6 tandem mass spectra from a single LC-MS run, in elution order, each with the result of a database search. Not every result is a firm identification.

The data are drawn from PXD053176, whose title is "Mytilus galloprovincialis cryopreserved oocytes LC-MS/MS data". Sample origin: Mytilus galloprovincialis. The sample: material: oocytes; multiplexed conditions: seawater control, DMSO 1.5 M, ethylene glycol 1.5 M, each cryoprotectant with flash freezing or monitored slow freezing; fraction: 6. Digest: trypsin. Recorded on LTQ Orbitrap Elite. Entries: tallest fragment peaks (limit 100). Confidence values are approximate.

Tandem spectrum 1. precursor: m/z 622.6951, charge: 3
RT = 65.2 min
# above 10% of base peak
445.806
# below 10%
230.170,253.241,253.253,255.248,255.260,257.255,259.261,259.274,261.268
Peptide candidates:
  [TMT6plex]-K[TMT6plex]SLSQAQEC[Carbamidomethyl]K[TMT6plex] (0.60)
  something unlisted (0.40)
Assignments: 230.17 [cleaved tag]

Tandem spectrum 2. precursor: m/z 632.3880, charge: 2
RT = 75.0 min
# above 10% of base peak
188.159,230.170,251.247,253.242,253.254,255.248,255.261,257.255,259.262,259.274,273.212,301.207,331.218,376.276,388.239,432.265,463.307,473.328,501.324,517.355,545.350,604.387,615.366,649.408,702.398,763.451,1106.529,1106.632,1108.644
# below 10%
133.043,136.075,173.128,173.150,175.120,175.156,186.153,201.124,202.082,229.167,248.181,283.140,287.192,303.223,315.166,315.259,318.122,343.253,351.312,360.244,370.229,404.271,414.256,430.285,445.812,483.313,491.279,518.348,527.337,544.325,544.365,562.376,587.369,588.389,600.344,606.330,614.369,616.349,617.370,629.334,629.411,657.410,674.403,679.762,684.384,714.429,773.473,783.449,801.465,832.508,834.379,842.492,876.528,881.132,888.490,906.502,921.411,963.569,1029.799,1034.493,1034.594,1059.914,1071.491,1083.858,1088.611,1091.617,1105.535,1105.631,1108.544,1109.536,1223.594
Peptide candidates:
  [TMT6plex]-ASINSVSK[TMT6plex] (0.99)
Calculated monoisotopic mass: 1262.7600 Da; Precursor mass error: +1.1 ppm; Bond coverage: 7 of 7
Assignments: 376.28 [y1], 463.31 [y2], 562.38 [y3], 649.41 [y4], 763.45 [y5], 876.53 [y6], 963.57 [y7], 301.21 [b1], 388.24 [b2], 501.32 [b3], 615.37 [b4], 702.40 [b5], 801.47 [b6], 544.37 [y3-H2O], 545.35 [y3-NH3], 370.23 [b2-H2O], 483.31 [b3-H2O], 684.38 [b5-H2O], 783.45 [b6-H2O], 273.21 [a1], 360.24 [a2], 473.33 [a3], 587.37 [a4], 674.40 [a5], 773.47 [a6], 315.17 [int SIN], 230.17 [cleaved tag]

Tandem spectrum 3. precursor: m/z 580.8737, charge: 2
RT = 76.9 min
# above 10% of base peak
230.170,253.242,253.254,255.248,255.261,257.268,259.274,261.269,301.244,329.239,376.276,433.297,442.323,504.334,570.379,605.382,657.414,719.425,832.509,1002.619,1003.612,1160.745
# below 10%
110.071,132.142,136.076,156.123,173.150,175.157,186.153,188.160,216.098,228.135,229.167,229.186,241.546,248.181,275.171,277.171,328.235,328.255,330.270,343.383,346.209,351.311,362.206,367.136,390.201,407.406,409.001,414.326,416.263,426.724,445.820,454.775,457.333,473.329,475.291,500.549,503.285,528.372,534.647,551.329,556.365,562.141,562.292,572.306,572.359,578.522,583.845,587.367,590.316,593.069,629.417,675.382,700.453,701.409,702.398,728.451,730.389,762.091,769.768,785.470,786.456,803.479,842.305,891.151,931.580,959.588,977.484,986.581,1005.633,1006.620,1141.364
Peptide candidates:
  [TMT6plex]-VINTAGK[TMT6plex] (0.99)
Calculated monoisotopic mass: 1159.7331 Da; Precursor mass error: -0.2 ppm; Bond coverage: 6 of 6
Assignments: 376.28 [y1], 433.30 [y2], 504.33 [y3], 605.38 [y4], 719.43 [y5], 832.51 [y6], 329.24 [b1], 442.32 [b2], 556.37 [b3], 657.41 [b4], 728.45 [b5], 785.47 [b6], 587.37 [y4-H2O], 701.41 [y5-H2O], 702.40 [y5-NH3], 301.24 [a1], 414.33 [a2], 528.37 [a3], 629.42 [a4], 700.45 [a5], 572.36 [precursor-NH3^2], 1160.75 [precursor], 230.17 [cleaved tag]

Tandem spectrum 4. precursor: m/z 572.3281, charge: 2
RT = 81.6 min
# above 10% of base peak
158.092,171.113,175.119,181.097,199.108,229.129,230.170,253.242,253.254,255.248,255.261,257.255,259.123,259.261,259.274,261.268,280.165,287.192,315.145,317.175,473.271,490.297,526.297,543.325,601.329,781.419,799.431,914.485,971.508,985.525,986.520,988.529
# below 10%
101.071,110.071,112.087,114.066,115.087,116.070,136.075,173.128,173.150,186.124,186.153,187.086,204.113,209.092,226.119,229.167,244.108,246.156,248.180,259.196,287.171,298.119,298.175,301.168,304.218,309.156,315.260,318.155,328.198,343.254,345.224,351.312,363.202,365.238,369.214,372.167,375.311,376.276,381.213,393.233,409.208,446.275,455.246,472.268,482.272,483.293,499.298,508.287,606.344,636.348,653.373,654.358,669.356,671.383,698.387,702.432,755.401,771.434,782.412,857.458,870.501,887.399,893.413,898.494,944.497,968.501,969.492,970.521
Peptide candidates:
  [TMT6plex]-GWQPTVAR (0.99)
Calculated monoisotopic mass: 1142.6399 Da; Precursor mass error: +1.5 ppm; Bond coverage: 7 of 7
Assignments: 175.12 [y1], 246.16 [y2], 345.22 [y3], 446.28 [y4], 543.33 [y5], 671.38 [y6], 857.46 [y7], 287.19 [b1], 473.27 [b2], 601.33 [b3], 698.39 [b4], 799.43 [b5], 898.49 [b6], 158.09 [y1-NH3], 229.13 [y2-NH3], 328.20 [y3-NH3], 526.30 [y5-NH3], 653.37 [y6-H2O], 654.36 [y6-NH3], 781.42 [b5-H2O], 259.20 [a1], 771.43 [a5], 870.50 [a6], 280.17 [int PTV-H2O], 298.18 [int PTV], 369.21 [int PTVA], 101.07 [imm Q], 112.09 [imm R-NH3], 230.17 [cleaved tag]

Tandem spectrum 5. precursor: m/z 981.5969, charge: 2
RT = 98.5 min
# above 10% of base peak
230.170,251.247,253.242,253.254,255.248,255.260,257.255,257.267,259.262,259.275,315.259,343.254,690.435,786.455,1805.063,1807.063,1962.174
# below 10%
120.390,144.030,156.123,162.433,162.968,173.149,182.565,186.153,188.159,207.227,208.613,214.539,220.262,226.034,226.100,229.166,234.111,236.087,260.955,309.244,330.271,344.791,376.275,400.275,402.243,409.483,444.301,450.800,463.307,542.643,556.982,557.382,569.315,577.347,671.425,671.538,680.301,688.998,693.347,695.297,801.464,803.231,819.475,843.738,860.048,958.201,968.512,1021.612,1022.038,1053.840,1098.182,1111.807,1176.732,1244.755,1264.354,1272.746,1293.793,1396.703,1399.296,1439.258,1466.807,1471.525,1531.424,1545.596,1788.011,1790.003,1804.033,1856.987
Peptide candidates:
  [TMT6plex]-LTLNDK[TMT6plex]EINSK[TMT6plex] (0.90)
Calculated monoisotopic mass: 1961.1766 Da; Precursor mass error: +1.4 ppm; Bond coverage: 10 of 10
Assignments: 376.28 [y1], 463.31 [y2], 577.35 [y3], 690.44 [y4], 819.48 [y5], 1176.73 [y6], 343.25 [b1], 444.30 [b2], 557.38 [b3], 671.43 [b4], 786.46 [b5], 1272.75 [b7], 801.46 [y5-H2O], 315.26 [a1], 1244.76 [a7], 1962.17 [precursor], 230.17 [cleaved tag]

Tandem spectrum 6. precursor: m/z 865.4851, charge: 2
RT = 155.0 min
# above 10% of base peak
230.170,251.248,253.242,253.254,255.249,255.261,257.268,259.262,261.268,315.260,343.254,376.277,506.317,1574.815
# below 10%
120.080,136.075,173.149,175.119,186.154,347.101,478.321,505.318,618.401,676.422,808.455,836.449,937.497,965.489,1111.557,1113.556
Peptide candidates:
  [TMT6plex]-LYLGC[Carbamidomethyl]EFLEK[TMT6plex] (0.99)
Calculated monoisotopic mass: 1728.9526 Da; Precursor mass error: +1.7 ppm; Bond coverage: 9 of 9
Assignments: 376.28 [y1], 505.32 [y2], 618.40 [y3], 1111.56 [y7], 343.25 [b1], 506.32 [b2], 676.42 [b4], 836.45 [b5], 965.49 [b6], 315.26 [a1], 478.32 [a2], 808.46 [a5], 937.50 [a6], 347.10 [int GC[Carbamidomethyl]E], 120.08 [imm F], 136.08 [imm Y], 230.17 [cleaved tag]